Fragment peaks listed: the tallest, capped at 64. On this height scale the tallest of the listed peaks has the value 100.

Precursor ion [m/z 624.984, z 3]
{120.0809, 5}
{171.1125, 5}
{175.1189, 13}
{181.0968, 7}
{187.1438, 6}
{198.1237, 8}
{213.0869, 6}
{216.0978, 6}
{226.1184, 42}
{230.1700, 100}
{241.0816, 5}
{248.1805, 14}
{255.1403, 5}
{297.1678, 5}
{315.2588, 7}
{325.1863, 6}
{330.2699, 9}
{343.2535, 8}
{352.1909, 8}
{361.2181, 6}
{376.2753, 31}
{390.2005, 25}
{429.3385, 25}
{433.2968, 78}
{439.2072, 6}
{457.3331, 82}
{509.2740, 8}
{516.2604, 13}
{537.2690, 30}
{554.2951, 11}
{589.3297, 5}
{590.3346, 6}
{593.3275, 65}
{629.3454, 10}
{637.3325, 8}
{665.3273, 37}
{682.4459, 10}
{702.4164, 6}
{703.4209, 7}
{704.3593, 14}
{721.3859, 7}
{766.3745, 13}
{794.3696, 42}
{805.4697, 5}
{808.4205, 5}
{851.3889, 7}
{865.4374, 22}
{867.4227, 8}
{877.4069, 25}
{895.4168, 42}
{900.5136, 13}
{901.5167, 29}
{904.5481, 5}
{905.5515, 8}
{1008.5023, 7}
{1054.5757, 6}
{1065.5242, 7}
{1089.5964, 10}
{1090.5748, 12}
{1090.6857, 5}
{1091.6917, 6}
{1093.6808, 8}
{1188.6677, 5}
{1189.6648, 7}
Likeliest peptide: (tmt)-C(cam)FQETIGSQC(cam)GK(tmt)
Confidence in the match: almost certain, 99%
PTMs: a TMT 6/10/11-plex tag on the N-terminus, carbamidomethylation on C1, carbamidomethylation on C10 and a TMT 6/10/11-plex tag on K12 | Formula: C73[13C]8H131N19[15N]2O25S2 | Matched intensity: 57% | Cleavages seen: 11 of 11 | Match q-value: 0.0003 | Species: Homo sapiens
Peaks accounted for:
{120.0809, 5} [immonium F]
{171.1125, 5} [internal-IG]
{175.1189, 13} [none]
{181.0968, 7} [none]
{187.1438, 6} [none]
{198.1237, 8} [none]
{213.0869, 6} [none]
{216.0978, 6} [internal-SQ]
{226.1184, 42} [none]
{230.1700, 100} [tag ion]
{241.0816, 5} [none]
{248.1805, 14} [none]
{255.1403, 5} [none]
{297.1678, 5} [y3++]
{315.2588, 7} [none]
{325.1863, 6} [none]
{330.2699, 9} [none]
{343.2535, 8} [none]
{352.1909, 8} [none]
{361.2181, 6} [none]
{376.2753, 31} [y1+]
{390.2005, 25} [b1+]
{429.3385, 25} [none]
{433.2968, 78} [y2+]
{439.2072, 6} [none]
{457.3331, 82} [none]
{509.2740, 8} [a2+]
{516.2604, 13} [none]
{537.2690, 30} [b2+]
{554.2951, 11} [none]
{589.3297, 5} [none]
{590.3346, 6} [none]
{593.3275, 65} [y3+]
{629.3454, 10} [none]
{637.3325, 8} [a3+]
{665.3273, 37} [b3+]
{682.4459, 10} [none]
{702.4164, 6} [none]
{703.4209, 7} [none]
{704.3593, 14} [y4-NH3+]
{721.3859, 7} [y4+]
{766.3745, 13} [a4+]
{794.3696, 42} [b4+]
{805.4697, 5} [none]
{808.4205, 5} [y5+]
{851.3889, 7} [none]
{865.4374, 22} [y6+]
{867.4227, 8} [a5+]
{877.4069, 25} [b5-H2O+]
{895.4168, 42} [b5+]
{900.5136, 13} [none]
{901.5167, 29} [none]
{904.5481, 5} [none]
{905.5515, 8} [none]
{1008.5023, 7} [b6+]
{1054.5757, 6} [none]
{1065.5242, 7} [b7+]
{1089.5964, 10} [none]
{1090.5748, 12} [none]
{1090.6857, 5} [none]
{1091.6917, 6} [none]
{1093.6808, 8} [none]
{1188.6677, 5} [none]
{1189.6648, 7} [none]

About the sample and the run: The sample material stems from Homo sapiens. Conditions of this sample: material: lung tissue; clinical group: never-smoker lung adenocarcinoma without EGFR or ALK alteration; extract: tryptic peptides, high-pH reversed-phase fraction, global proteome; fraction: 20. Proteins were subjected to digestion with trypsin. The peptide ions were fragmented by HCD; the mass spectrometer was Q Exactive.